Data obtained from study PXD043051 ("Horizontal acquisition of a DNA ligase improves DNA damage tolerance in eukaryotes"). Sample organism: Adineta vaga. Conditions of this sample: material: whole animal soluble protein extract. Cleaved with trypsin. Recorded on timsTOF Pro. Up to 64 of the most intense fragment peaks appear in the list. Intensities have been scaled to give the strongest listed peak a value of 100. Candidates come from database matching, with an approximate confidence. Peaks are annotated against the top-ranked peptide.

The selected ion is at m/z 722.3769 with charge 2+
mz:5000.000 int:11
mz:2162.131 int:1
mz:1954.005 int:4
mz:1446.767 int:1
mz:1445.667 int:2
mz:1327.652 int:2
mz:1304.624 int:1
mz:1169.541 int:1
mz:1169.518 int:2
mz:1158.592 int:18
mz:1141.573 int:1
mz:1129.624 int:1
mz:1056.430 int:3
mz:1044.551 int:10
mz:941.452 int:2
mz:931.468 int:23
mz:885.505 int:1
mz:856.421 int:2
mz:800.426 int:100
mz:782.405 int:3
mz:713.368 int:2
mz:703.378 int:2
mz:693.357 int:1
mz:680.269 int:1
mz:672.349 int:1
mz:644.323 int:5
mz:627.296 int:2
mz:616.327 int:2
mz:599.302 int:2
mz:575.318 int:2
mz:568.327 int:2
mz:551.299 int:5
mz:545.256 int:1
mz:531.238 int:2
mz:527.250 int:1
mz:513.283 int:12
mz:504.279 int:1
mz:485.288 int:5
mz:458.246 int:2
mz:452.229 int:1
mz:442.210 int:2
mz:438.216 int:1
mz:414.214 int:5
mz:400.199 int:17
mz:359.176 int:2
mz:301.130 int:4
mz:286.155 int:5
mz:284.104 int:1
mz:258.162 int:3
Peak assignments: 504.279 [y4], 575.318 [y5 +A], 703.378 [y6 +Q], 800.426 [y7 +P], 931.468 [y8 +M], 1044.551 [y9 +L], 1158.592 [y10 +N], 286.155 [b2 +VW], 400.199 [b3 +N], 513.283 [b4 +L], 644.323 [b5 +M], 1141.573 [y10-NH3], 1327.652 [y11-NH3], 627.296 [b5-NH3], 258.162 [a2], 485.288 [a4], 616.327 [a5], 713.368 [parent-H2O++], 301.130 [int. WN], 359.176 [int. NLM], 414.214 [int. WNL], 527.250 [int. PQATE], 545.256 [int. WNLM]
Call: VWNLMPQATEVR
Estimated confidence: 99%
PTMs: none; Molecular formula: C64H102N18O18S; Calculated mass: 1442.7340 Da; Precursor mass error: +3.6 ppm; Bond coverage: 7 of 11; Stretches of unproven order: V1-W2, T9-R12